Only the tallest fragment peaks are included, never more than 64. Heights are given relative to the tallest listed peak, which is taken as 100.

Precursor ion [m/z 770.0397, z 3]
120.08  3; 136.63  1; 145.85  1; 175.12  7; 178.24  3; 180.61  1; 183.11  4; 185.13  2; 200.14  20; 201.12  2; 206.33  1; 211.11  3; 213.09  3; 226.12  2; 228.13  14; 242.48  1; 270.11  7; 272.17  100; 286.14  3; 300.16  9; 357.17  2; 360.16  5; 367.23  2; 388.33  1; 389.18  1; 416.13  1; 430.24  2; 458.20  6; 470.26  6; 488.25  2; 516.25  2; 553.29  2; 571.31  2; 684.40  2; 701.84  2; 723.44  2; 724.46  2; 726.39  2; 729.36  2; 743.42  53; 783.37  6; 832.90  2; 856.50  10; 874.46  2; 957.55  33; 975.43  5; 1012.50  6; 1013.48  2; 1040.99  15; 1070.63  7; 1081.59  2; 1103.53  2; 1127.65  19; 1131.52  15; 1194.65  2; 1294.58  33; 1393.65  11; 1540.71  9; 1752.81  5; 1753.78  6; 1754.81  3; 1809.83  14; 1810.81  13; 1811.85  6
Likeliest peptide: NLGPDFVYGVISAMDGERDPR, almost certain
PTMs: none | Formula: C100H154N28O33S | Monoisotopic mass: 2307.0954 Da | Share of listed intensity explained: 38% | Neutral mass: 2307.097 Da
Labelled peaks: y2 (272.17) | a2 (200.14) | y19(2+) (1040.99) | b2 (228.13) | y1 (175.12) | int GPD (270.11) | y14(2+) (783.37) | int DGER (458.20) | y8 (975.43) | int PDF (360.16) | b2-17 (211.11) | F immonium (120.08) | y6 (729.36) | y13(2+) (701.84) | y15(2+) (832.90)

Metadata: The study's record names Spodoptera frugiperda and Trichoplusia ni. Conditions of this sample: strain: High Five; material: cells; extract: tryptic peptides, high pH reversed-phase prefractionated; method: MaxQuant Andromeda peak list, HCD FTMS. Digested with trypsin. Fragment peaks have been charge-reduced to 1+ wherever their charge could be determined.